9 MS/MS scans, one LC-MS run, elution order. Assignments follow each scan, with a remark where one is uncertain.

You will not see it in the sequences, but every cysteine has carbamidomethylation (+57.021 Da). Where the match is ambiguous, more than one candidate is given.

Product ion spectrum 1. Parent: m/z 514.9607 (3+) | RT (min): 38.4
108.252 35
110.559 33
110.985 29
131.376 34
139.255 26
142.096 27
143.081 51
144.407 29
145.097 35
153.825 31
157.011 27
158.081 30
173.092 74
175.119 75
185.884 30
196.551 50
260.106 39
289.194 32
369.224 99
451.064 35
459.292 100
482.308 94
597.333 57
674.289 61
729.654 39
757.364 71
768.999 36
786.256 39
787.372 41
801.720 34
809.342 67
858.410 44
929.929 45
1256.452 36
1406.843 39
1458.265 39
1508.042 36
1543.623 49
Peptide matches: {"RVCEEIAIIPSKK": "75%", "anything else": "25%"}
Annotation: y4 459.292; b5 674.289; b7 858.410; b6 787.372

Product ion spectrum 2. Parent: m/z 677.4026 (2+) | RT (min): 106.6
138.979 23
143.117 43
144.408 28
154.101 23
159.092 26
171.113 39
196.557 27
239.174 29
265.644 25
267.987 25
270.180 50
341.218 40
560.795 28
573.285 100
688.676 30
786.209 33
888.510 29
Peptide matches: {"AVVALLTIPEAEK": "90%"}
Annotation: y5 573.285; b3 270.180; a2 143.117; b4 341.218; b2 171.113

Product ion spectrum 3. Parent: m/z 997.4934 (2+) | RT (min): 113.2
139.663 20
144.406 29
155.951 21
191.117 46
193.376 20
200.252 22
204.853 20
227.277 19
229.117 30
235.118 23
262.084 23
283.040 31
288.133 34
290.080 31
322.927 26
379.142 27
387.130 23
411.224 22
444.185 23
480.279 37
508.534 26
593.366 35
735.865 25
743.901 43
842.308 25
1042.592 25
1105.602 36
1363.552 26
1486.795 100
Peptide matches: {"AFCEPGNIQNNGVLSFVK": "90%"}
Annotation: y14 1486.795; a2 191.117; y14 2+ 743.901; y4 480.279; y10 1105.602; y5 593.366; b3 379.142; internal-CEP 387.130

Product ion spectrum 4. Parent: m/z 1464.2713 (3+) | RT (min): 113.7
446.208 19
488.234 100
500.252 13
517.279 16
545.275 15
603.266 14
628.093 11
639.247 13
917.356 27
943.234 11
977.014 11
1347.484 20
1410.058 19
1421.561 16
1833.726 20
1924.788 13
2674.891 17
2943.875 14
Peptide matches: {"LSMNVGLDEQIEDEPEEELEEEPAEDDSEDKEDDPEDK": "60%", "anything else": "40%"}
Annotation: y4 488.234; y16 2+ 917.356; y16 1833.726; b4 446.208; a5 517.279; y12 1421.561; b5 545.275; y5 603.266

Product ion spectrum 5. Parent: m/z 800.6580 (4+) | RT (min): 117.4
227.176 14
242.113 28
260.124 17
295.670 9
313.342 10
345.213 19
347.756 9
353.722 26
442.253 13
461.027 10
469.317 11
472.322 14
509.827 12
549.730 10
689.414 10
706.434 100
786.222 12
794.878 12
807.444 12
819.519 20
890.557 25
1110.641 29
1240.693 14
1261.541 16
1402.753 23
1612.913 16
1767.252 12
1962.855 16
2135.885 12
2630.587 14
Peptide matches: {"TTGIVM[Oxidation]DSGDGVTHTVPIYEGYALPHAILR": "90%"}
Annotation: y6 706.434; y10 1110.641; b3-H2O 242.113; y6 2+ 353.722; y8 890.557; y12 1402.753; y7 819.519; y6-NH3 2+ 345.213; b3 260.124; internal-IL 227.176; y4 472.322; y6-NH3 689.414

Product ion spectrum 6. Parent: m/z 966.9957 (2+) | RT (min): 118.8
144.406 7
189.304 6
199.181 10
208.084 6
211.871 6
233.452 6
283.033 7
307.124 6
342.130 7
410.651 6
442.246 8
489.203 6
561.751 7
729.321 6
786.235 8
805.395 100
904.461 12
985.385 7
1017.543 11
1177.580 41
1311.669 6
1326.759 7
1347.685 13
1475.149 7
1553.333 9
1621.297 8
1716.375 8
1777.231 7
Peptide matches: {"LLEETGICLVPGSGFGQR": "90%"}
Annotation: y8 805.395; y11 1177.580; y13 1347.685; y9 904.461; y10 1017.543; a2 199.181

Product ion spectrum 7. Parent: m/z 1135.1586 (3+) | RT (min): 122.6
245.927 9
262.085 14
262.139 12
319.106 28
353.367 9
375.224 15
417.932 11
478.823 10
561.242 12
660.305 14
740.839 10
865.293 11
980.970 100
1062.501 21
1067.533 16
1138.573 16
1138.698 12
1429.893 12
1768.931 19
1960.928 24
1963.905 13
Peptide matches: {"NM[Oxidation]GMSGENADAWYPPGHGDVYASFSNSGLLDK": "85%", "anything else": "15%"}
Annotation: y19 2+ 980.970; b3 319.106; y19 1960.928; y20 2+ 1062.501; y11 1138.573; y10 1067.533; y3 375.224; b2 262.085; y2 262.139; internal-PPGHGD 561.242

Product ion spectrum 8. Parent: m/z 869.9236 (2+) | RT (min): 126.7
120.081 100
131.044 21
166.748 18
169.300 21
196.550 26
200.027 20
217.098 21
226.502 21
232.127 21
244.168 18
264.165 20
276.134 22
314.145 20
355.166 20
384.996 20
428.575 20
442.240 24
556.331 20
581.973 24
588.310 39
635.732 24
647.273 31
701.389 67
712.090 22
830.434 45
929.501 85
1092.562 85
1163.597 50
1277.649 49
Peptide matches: {"DAFQNAYVELGGLGER": "90%"}
Annotation: immonium F 120.081; y10 1092.562; y9 929.501; y7 701.389; y11 1163.597; y12 1277.649; y8 830.434; y6 588.310; b6 647.273; internal-FQ 276.134; internal-QNA 314.145

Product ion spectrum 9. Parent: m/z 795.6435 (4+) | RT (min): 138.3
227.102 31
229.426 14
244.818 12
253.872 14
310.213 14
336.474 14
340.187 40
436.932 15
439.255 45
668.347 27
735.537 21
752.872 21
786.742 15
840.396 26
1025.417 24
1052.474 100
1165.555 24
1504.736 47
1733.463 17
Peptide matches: {"YASICQMNGLVPIVEPEILPDGDHDLQR": "60%", "anything else": "40%"}
Annotation: y9 1052.474; y13 1504.736; internal-PIVE 439.255; internal-PEI 340.187; internal-EP 227.102; y5 668.347; y7 840.396; b9 1025.417; y10 1165.555; y13 2+ 752.872; internal-LVP 310.213

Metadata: The material is from Sparus aurata. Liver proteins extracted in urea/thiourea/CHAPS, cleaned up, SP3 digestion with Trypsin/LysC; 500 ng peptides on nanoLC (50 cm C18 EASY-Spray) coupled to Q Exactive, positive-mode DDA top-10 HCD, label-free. Digestion of the proteins employed trypsin. Instrument = Q Exactive.